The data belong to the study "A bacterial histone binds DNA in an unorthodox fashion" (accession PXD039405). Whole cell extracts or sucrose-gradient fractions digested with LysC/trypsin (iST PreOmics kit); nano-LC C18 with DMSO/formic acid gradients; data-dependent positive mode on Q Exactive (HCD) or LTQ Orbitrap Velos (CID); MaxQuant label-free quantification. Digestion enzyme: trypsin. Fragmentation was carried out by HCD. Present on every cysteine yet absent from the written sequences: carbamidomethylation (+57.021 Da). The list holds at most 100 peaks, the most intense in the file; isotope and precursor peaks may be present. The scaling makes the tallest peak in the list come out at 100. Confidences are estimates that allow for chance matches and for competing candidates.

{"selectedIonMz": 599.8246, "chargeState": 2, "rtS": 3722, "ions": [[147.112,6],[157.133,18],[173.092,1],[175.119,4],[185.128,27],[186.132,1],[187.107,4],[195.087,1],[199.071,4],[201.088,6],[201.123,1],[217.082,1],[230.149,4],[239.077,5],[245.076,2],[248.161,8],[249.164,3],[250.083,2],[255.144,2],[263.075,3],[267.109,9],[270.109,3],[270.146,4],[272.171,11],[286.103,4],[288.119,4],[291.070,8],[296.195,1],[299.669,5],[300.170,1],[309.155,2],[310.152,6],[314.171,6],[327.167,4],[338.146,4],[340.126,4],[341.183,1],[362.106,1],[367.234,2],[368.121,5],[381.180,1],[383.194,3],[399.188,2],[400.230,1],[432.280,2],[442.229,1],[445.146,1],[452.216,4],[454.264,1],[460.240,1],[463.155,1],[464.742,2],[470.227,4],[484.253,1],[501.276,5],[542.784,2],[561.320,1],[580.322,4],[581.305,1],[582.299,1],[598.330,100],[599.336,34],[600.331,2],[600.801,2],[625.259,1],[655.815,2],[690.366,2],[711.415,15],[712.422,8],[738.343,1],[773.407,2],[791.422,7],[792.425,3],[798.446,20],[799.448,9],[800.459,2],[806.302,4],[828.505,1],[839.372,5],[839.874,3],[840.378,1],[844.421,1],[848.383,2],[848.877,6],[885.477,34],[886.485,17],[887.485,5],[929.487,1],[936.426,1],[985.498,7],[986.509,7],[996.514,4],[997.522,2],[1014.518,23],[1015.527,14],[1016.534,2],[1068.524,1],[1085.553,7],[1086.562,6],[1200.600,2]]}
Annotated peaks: y1 +R at 175.119, y2 +P at 272.171, y3 +Q at 400.230, y4 +T at 501.276, y5++ +P at 299.669, y6 +L at 711.415, y7 +S at 798.446, y8 +S at 885.477, y9 +E at 1014.518, y10 +A at 1085.553, b2 +LA at 185.128, b3 +E at 314.171, y2-NH3 at 255.144, y4-NH3 at 484.253, y5-H2O at 580.322, y5-NH3 at 581.305, y9-H2O at 996.514, y10-NH3 at 1068.524, b4-H2O at 383.194, b5-H2O at 470.227, a2 at 157.133, int AE-CO at 173.092, int ES-H2O at 199.071, int AE at 201.088, int SL at 201.123, int ES at 217.082, int AES-H2O at 270.109, int AES at 288.119, int PTQ-H2O at 309.155, int PTQ at 327.167, b2 M+1 at 186.132, y5++ M+1 at 300.170, y6 M+1 at 712.422, y7 M+1 at 799.448, y7 M+2 at 800.459, y8 M+1 at 886.485, y8 M+2 at 887.485, y9-H2O M+1 at 997.522, y9 M+1 at 1015.527, y9 M+2 at 1016.534, y10 M+1 at 1086.562
Sequence: LAESSLPTQPR (0.99)
Modifications: none; Molecular formula: C51H87N15O18; Calculated mass: 1197.6354 Da; Cleavages seen: 10 of 10; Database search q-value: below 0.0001; Precursor neutral mass: 1197.635 Da; Residues the ladder does not order: none